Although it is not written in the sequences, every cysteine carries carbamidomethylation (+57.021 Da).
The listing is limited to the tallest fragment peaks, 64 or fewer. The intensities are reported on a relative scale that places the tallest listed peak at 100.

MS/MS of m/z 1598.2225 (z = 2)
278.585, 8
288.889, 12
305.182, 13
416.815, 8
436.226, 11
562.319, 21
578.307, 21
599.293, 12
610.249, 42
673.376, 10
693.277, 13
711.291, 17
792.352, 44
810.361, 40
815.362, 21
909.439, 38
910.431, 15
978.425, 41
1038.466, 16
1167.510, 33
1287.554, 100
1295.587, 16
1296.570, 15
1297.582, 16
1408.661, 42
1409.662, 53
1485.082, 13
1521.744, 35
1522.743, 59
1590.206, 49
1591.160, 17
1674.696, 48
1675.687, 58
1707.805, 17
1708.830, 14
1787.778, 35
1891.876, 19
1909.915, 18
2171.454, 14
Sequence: DIDHETVVEEQIIGENSPPDYSEYMTGK
Estimated probability: 99%
Modified residues: none
Molecular formula: C137H207N33O53S
Monoisotopic mass: 3194.4238 Da
Error: +2.1 ppm
Protein's organism: Homo sapiens
Observed mass: 3194.430 Da
Order not shown by the fragments: D1-E5, G14-E15, N16-S17, P18-D20, S22-E23, T26-K28
Fragment matches: 1287.554: y11; 1522.743: b13 M+1; 1675.687: y15 M+1; 1409.662: b12 M+1; 1674.696: y15; 792.352: b7-H2O; 610.249: b5; 1408.661: b12; 978.425: y8; 810.361: b7; 909.439: b8; 1521.744: b13; 1787.778: y16; 1167.510: b10; 815.362: y7; 1891.876: b17-NH3; 1707.805: b15; 711.291: b6; 1038.466: b9; 1295.587: b11; 693.277: b6-H2O; 305.182: y3; 599.293: y5; 436.226: y4

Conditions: Taxon: Homo sapiens. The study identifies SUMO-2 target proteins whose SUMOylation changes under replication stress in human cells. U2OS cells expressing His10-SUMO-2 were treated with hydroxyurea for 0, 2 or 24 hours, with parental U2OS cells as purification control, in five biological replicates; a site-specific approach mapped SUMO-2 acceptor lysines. Protein digestion was performed with trypsin. Which fragmentation method? HCD.